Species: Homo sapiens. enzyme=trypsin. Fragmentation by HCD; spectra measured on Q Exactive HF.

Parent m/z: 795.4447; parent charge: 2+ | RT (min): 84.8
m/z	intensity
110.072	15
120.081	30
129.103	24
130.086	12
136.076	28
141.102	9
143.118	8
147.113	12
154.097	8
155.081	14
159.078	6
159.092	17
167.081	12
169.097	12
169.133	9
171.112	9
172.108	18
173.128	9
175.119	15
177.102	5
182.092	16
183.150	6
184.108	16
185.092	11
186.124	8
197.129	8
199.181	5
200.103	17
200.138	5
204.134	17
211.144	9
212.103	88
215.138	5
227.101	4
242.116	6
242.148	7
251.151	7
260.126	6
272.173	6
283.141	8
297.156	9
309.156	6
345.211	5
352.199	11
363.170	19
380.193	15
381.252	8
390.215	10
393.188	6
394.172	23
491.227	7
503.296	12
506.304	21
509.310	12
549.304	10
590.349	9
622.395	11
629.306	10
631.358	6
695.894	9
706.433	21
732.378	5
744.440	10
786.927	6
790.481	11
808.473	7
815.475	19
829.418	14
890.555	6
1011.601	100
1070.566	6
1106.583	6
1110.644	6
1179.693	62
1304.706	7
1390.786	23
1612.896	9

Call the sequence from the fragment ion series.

In neutral form, the 2+ precursor at m/z 795.4447 has a mass of 1588.875 Da.

The y ions, taken from the C-terminus, build up from water plus a proton (19.018):
y1 147.113: +128.095 = K
y2 204.134: +57.021 = G
y3 390.215: +186.081 = W
y4 503.296: +113.081 = L/I
y5 631.358: +128.062 = Q
y6 744.440: +113.082 = L/I
y7 815.475: +71.035 = A
y9 1011.601: +196.126 = perhaps P + V (order unknown)
y11 1179.693: +168.092 = perhaps A + P (order unknown)
y13 1390.786: +211.093 = perhaps N + P (order unknown)
The gap from the last y ion to the whole peptide (MH+) is 199.10, which corresponds to perhaps A + Q (order unknown)

The b series goes from the N-terminus, and its starting value is a proton (1.007):
b2 200.103: +199.096 = perhaps A + Q (order unknown)
b3 297.156: +97.053 = P

The complement of y 1179.693 lies 114.04 from b 297.156: N

That gives (199.096 Da)PN(168.092 Da)(196.126 Da)ALQLWGK; these steps do not settle the rest. Any L could be I.

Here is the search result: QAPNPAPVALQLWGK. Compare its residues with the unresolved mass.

199.096 Da is QA, whose residues add up to 199.096.
168.092 Da is PA, whose residues add up to 168.090.
196.126 Da is PV, whose residues add up to 196.121.
Total: 1588.873 Da calculated, 1588.875 Da from the precursor.

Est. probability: 99%
Peak annotations:
147.113: y1
204.134: y2
390.215: y3
503.296: y4
631.358: y5
744.440: y6
815.475: y7
1011.601: y9
506.304: y9++
1179.693: y11
590.349: y11++
1390.786: y13
695.894: y13++
200.103: b2
297.156: b3
129.103: y1-H2O
130.086: y1-NH3
186.124: y2-H2O
182.092: b2-H2O
393.188: b4-H2O
394.172: b4-NH3
491.227: b5-NH3
829.418: b9-NH3
1070.566: b11-NH3
172.108: a2
786.927: parent-NH3++
141.102: int(AP-CO)
143.118: int(VA-CO)
169.097: int(AP)
169.133: int(PV-CO)
171.112: int(VA)
184.108: int(PN-CO)
197.129: int(PV)
212.103: int(PN)
242.148: int(LQ)
283.141: int(APN)
309.156: int(PNP)
380.193: int(APNP)
381.252: int(PVAL)
509.310: int(PVALQ)
622.395: int(PVALQL)
159.092: imm W